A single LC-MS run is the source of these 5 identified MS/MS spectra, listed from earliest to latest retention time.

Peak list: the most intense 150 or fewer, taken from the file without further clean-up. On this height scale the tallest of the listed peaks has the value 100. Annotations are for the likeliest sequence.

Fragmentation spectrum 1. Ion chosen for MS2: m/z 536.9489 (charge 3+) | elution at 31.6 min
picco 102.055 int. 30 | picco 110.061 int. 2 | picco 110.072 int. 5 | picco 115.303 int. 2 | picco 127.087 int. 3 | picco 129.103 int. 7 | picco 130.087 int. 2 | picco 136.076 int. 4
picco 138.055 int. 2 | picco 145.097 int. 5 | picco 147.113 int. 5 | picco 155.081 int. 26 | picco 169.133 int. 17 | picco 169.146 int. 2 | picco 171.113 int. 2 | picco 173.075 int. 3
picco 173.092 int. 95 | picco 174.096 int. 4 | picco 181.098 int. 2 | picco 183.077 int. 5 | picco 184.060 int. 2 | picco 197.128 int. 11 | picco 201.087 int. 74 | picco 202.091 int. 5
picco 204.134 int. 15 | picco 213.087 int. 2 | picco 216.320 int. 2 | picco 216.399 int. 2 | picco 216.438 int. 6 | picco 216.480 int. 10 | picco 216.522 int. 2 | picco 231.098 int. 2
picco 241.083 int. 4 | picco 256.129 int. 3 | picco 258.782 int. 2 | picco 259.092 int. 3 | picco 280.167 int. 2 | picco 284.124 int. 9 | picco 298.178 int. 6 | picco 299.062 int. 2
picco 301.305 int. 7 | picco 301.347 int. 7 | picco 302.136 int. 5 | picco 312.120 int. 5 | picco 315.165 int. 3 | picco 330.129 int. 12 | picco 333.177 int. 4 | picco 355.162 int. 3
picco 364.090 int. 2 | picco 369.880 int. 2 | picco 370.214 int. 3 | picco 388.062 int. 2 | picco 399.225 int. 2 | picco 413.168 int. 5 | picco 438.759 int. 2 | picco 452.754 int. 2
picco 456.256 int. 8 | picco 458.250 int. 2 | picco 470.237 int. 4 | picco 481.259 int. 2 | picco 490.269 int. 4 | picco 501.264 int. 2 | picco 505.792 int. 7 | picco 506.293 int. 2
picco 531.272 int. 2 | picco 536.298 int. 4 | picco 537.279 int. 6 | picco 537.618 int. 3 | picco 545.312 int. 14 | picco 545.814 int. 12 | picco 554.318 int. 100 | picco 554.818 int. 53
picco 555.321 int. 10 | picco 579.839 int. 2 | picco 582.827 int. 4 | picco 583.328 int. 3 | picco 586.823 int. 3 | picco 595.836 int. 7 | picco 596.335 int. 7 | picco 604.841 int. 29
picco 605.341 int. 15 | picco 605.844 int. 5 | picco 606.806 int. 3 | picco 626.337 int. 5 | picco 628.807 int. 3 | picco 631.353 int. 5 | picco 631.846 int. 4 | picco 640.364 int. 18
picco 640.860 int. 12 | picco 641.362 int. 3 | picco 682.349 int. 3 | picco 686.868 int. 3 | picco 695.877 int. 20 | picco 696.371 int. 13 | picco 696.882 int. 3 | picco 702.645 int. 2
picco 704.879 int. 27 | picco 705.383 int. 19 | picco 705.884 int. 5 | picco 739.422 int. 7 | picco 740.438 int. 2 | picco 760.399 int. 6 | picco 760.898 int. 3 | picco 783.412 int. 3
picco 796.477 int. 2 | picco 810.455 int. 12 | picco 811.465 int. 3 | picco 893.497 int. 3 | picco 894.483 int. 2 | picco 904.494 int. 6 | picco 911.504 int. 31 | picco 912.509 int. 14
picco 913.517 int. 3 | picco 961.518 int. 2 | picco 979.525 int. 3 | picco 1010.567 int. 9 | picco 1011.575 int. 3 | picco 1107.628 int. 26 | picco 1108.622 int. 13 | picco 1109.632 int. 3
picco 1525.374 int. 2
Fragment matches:
102.055: E immonium
110.072: H immonium
129.103: y1-18
130.087: y1-17
147.113: y1
169.133: internal PV-28
173.092: a2
174.096: a2+i
183.077: b2-18
197.128: internal PV
201.087: b2
202.091: b2+i
204.134: y2
231.098: internal EE-28
241.083: internal EE-18
259.092: internal EE
280.167: internal TPV-18
298.178: internal TPV
302.136: a3
312.120: b3-18
315.165: y3-18
330.129: b3
333.177: y3
370.214: y6^2
399.225: internal TPVT
456.256: y8^2
470.237: y4
505.792: y9^2
506.293: y9^2+i
531.272: prec-17^3
545.312: y10-18^2
545.814: y10-18^2+i
554.318: y10^2
554.818: y10^2+i
555.321: y10^2+2i
595.836: y11-18^2
596.335: y11-18^2+i
604.841: y11^2
605.341: y11^2+i
605.844: y11^2+2i
626.337: y5
631.353: y12-18^2
631.846: y12-17^2
640.364: y12^2
640.860: y12^2+i
641.362: y12^2+2i
695.877: y13-18^2
704.879: y13^2
705.383: y13^2+i
705.884: y13^2+2i
739.422: y6
760.399: y14-18^2
760.898: y14-18^2+i
810.455: y7
811.465: y7+i
893.497: y8-18
894.483: y8-17
911.504: y8
912.509: y8+i
913.517: y8+2i
1010.567: y9
1011.575: y9+i
1107.628: y10
1108.622: y10+i
1109.632: y10+2i
Top candidate: AEEATPVTALRHEGK
Assignment confidence: very high, 99%
Also possible: none close

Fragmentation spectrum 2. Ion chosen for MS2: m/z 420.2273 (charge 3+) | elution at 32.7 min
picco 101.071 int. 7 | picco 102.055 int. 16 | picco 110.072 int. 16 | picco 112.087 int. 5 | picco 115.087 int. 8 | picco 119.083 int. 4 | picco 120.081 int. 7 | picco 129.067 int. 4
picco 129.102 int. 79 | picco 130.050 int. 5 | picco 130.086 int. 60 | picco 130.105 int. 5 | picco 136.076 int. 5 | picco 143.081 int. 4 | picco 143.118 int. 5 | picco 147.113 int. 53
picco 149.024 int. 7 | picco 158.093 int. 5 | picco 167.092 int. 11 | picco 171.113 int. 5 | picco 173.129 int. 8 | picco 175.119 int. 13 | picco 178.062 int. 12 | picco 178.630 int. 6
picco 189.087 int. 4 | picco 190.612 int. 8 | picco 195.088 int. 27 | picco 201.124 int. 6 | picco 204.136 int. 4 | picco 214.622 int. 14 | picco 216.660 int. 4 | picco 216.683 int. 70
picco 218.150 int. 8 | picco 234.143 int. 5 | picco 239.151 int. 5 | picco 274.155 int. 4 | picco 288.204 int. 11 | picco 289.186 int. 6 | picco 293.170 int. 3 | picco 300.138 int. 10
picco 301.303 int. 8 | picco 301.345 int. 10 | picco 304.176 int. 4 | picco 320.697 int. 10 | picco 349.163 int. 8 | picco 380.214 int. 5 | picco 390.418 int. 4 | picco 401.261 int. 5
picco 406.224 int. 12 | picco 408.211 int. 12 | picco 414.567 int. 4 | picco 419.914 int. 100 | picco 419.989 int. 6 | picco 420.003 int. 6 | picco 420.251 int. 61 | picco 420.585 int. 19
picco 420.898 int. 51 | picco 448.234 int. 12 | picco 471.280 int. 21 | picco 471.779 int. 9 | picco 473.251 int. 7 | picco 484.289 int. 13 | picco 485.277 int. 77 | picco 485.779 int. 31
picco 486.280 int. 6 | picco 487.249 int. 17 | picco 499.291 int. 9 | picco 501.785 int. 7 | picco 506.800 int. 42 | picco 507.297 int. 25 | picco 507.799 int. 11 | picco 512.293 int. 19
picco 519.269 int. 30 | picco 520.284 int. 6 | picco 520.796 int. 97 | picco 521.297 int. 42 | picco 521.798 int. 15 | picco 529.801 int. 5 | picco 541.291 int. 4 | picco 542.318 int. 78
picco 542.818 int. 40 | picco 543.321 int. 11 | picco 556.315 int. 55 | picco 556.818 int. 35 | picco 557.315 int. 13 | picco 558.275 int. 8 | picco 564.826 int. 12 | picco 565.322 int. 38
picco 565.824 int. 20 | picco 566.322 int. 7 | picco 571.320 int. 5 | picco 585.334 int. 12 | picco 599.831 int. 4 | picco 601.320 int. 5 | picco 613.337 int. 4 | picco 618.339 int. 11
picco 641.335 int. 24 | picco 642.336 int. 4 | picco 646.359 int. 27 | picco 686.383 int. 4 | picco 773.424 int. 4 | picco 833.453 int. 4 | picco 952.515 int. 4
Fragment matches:
101.071: Q immonium
102.055: E immonium
112.087: R-17 immonium
158.093: y1-17
175.119: y1
349.163: y3
406.224: b7^2
448.234: y4
512.293: b4
519.269: y5
601.320: y6-17
613.337: a5
618.339: y6
641.335: b5
642.336: b5+i
Top candidate: RLNQEVAVCAR
Assignment confidence: high, 90%
Also possible: none close

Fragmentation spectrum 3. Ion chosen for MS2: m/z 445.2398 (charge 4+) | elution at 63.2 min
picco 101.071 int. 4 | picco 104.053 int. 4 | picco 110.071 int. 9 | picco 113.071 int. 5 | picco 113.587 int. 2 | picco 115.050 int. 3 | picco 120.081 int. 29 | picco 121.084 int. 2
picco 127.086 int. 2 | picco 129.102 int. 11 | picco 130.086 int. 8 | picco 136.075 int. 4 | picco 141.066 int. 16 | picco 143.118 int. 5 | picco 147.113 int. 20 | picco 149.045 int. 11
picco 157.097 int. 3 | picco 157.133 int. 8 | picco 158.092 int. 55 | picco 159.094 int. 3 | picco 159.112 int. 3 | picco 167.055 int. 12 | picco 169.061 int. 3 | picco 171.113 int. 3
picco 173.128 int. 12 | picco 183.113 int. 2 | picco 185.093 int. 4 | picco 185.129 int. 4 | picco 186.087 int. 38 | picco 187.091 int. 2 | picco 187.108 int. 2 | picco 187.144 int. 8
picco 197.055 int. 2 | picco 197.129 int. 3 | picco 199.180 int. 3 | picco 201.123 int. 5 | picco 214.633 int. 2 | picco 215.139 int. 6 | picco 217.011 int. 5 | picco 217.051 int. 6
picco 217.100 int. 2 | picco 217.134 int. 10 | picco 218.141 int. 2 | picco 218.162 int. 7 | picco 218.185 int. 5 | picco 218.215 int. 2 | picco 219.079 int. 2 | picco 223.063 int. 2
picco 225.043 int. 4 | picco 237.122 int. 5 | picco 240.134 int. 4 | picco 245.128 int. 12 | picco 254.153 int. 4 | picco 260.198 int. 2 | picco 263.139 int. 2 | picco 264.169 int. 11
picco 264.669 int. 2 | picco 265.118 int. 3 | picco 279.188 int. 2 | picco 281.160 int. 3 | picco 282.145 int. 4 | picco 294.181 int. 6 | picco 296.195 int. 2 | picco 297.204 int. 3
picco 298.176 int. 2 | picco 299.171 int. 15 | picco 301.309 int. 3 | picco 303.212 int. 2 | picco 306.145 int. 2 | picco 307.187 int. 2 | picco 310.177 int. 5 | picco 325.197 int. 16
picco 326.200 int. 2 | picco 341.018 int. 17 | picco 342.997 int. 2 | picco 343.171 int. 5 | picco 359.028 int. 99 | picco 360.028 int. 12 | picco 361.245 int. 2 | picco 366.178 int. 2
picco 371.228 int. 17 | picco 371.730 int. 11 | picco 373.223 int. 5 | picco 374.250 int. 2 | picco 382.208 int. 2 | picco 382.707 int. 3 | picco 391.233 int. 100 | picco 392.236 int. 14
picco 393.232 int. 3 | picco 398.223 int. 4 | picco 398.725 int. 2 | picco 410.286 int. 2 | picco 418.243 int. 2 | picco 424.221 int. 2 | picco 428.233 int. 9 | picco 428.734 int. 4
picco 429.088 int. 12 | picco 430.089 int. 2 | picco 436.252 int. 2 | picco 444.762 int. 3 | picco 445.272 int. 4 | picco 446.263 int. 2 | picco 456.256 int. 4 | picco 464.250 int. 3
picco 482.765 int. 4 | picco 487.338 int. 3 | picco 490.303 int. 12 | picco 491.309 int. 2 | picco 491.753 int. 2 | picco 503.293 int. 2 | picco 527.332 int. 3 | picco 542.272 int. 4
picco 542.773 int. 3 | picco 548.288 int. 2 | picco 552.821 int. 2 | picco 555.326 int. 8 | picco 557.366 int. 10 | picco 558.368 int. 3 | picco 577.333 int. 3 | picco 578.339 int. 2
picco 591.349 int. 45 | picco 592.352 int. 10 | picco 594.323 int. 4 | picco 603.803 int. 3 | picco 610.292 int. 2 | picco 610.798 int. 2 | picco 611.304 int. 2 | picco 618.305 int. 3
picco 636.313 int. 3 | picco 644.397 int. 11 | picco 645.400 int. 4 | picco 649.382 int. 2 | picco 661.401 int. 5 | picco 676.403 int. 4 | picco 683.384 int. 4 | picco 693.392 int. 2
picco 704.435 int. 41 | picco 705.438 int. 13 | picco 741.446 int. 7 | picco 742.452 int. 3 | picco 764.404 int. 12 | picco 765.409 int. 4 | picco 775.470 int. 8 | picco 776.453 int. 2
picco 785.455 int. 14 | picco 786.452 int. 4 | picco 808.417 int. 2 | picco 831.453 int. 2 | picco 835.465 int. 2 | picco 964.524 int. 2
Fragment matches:
101.071: Q immonium
104.053: M immonium
129.102: y1-18
130.086: y1-17
147.113: y1
169.061: b2-18
303.212: y2
343.171: b3
374.250: y3
382.707: y7^2
398.725: y14^4
456.256: b4
482.765: y9^2
487.338: y4
527.332: a5
548.288: y10^2
555.326: b5
603.803: y11-17^2
661.401: y6
683.384: b6
764.404: y7
765.409: y7+i
964.524: y9
Top candidate: ADRLVQMSICSSLARK
Assignment confidence: high, 90%
Also possible: none close

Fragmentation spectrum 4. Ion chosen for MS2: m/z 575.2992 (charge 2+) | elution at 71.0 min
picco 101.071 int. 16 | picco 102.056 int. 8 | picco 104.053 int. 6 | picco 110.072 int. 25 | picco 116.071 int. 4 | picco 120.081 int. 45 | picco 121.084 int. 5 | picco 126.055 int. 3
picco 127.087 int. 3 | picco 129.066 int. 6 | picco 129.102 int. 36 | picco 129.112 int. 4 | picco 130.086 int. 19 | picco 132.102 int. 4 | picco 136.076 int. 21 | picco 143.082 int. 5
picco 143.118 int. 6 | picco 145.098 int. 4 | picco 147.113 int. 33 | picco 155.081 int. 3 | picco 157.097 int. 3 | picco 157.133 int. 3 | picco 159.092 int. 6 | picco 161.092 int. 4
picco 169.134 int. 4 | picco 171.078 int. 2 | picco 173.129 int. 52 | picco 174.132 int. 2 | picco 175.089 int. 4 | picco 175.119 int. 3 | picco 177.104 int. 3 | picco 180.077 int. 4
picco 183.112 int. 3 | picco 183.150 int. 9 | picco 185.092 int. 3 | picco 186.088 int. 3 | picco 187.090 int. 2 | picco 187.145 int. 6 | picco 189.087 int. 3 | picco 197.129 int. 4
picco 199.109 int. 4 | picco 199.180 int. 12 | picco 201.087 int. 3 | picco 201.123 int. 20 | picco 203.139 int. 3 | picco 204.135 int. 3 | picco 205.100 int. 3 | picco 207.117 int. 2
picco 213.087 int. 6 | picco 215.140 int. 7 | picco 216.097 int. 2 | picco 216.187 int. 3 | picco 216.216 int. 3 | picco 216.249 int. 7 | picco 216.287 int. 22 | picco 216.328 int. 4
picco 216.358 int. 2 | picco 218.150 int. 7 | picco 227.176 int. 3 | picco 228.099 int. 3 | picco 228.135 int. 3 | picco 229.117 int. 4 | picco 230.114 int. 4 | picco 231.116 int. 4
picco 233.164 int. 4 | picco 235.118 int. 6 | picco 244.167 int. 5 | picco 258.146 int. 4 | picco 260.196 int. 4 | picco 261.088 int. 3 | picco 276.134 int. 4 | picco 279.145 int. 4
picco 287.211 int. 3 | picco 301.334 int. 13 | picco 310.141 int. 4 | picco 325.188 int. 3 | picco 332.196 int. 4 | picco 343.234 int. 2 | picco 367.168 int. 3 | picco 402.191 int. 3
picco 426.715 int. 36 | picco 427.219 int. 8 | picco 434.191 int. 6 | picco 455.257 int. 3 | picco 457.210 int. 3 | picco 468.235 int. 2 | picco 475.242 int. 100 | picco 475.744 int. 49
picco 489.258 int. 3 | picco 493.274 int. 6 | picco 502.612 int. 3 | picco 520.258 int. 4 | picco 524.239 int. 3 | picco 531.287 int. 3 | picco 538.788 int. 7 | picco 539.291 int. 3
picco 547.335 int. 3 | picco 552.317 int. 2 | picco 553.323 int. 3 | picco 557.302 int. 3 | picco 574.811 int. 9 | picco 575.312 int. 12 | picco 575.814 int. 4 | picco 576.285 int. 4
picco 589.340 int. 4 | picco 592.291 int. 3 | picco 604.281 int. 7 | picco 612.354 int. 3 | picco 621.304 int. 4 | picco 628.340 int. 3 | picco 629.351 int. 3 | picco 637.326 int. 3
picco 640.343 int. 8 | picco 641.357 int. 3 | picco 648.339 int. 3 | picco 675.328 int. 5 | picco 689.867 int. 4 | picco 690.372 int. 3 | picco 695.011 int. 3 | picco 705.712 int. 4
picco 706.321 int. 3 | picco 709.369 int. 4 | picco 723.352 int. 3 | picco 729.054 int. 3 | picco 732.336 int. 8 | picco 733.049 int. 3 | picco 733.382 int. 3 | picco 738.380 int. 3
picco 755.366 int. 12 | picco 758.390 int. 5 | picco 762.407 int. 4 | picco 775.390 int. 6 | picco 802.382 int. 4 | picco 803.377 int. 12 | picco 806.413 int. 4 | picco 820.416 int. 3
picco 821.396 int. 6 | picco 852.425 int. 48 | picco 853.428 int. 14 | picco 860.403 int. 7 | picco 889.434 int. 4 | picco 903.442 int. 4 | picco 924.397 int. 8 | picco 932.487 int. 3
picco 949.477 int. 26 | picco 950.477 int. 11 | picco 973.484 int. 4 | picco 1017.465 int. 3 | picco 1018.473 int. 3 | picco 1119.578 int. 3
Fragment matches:
101.071: Q immonium
120.081: F immonium
121.084: F immonium+i
129.102: y1-18
130.086: y1-17
147.113: y1
169.134: internal VP-28
173.129: a2
174.132: a2+i
183.112: b2-18
185.092: internal PD-28
197.129: internal VP
201.123: b2
213.087: internal PD
218.150: y2
276.134: internal FQ
310.141: internal PPD
426.715: y7^2
427.219: y7^2+i
457.210: internal PPDF
475.242: y8^2
475.744: y8^2+i
493.274: y4
604.281: internal PPDFF
640.343: y5
706.321: internal PDFFQA
732.336: internal PPDFFQ
755.366: y6
852.425: y7
853.428: y7+i
949.477: y8
950.477: y8+i
Top candidate: TVPPDFFQAK
Assignment confidence: very high, 99%
Also possible: none close

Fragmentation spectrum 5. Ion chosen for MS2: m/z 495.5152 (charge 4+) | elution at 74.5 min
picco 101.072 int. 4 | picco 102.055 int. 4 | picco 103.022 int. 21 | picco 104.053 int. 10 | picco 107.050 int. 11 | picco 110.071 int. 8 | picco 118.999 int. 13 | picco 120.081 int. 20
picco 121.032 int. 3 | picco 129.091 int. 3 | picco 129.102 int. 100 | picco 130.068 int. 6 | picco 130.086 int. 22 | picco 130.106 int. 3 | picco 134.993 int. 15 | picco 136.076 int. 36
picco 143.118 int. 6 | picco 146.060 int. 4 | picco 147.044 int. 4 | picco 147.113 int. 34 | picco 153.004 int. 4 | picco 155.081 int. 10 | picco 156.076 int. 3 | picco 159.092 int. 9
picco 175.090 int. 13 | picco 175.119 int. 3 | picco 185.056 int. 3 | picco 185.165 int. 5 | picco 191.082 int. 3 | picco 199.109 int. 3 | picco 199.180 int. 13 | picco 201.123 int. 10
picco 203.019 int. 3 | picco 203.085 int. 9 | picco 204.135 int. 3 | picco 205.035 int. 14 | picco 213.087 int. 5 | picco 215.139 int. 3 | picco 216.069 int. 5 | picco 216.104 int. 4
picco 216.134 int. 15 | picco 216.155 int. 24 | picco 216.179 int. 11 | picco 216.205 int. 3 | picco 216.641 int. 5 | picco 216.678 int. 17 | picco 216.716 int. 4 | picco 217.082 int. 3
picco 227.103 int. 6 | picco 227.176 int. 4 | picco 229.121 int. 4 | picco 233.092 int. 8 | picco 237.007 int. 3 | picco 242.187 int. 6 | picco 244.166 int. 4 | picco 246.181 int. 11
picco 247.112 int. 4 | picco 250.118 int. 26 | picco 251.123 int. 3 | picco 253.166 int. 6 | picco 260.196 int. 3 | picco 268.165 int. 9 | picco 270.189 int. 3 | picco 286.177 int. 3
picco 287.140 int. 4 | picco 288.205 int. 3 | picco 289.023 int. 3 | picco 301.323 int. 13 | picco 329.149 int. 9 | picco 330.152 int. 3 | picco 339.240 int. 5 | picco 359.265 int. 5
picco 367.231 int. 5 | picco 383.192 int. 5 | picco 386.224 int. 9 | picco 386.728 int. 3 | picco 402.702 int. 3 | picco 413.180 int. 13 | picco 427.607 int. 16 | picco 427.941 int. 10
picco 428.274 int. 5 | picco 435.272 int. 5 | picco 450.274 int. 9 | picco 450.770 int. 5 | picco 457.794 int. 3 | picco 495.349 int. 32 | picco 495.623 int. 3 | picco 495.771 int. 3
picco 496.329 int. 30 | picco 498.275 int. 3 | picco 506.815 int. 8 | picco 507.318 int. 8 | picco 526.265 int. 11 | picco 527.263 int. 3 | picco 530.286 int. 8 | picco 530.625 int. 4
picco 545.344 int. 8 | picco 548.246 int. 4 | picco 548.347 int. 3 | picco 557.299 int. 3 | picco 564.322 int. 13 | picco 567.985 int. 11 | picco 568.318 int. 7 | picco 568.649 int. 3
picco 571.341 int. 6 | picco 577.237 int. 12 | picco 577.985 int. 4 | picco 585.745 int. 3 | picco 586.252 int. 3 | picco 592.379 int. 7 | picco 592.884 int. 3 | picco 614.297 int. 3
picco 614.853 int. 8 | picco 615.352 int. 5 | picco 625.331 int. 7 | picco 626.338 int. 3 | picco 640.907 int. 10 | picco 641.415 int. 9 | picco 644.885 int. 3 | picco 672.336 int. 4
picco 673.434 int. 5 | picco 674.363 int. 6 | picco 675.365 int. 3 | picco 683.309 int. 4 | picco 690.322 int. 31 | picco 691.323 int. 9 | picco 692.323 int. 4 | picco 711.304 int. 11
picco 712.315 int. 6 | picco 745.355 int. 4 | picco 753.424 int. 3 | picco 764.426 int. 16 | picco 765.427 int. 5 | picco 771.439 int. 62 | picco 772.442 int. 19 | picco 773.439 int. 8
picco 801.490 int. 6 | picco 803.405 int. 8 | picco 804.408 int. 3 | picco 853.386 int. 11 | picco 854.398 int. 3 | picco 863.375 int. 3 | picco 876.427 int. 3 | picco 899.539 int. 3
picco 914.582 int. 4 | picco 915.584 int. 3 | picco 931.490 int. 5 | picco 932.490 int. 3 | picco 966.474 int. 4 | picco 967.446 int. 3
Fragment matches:
102.055: E immonium
129.102: y1-18
130.086: y1-17
130.106: y1-18+i
136.076: Y immonium
147.113: y1
159.092: W immonium
246.181: y2
250.118: a2
251.123: a2+i
339.240: internal IKP
359.265: y3
386.224: y6^2
386.728: y6^2+i
413.180: internal PEW
450.274: y7^2
506.815: y8^2
507.318: y8^2+i
526.265: internal PEWL
530.286: y13^3
530.625: y13^3+i
545.344: y4
564.322: y9^2
567.985: y14^3
568.318: y14^3+i
568.649: y14^3+2i
614.853: y10^2
615.352: y10^2+i
625.331: internal PEWLV
626.338: internal PEWLV+i
753.424: y6-18
771.439: y6
772.442: y6+i
773.439: y6+2i
899.539: y7
967.446: b8
Top candidate: NYIRTCTDIKPEWLVK
Assignment confidence: very high, 99%
Also possible: none close

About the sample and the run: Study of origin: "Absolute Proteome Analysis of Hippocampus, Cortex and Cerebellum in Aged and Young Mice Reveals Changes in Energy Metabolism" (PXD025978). The analysed material came from Mus musculus. Label-free total protein approach proteomics comparing young (1 month) and aged (22 month) mouse brains. Hippocampus, frontal cortex and cerebellum from five animals per age group were analysed to assess age-related changes in energy metabolism and neurotransmission proteins. Experimental condition: strain: C57BL/10J; extract: SDS lysate, MED FASP LysC and trypsin digest. The protein sample was treated with trypsin for digestion. Fragmentation was carried out by HCD, with Q Exactive HF as the instrument.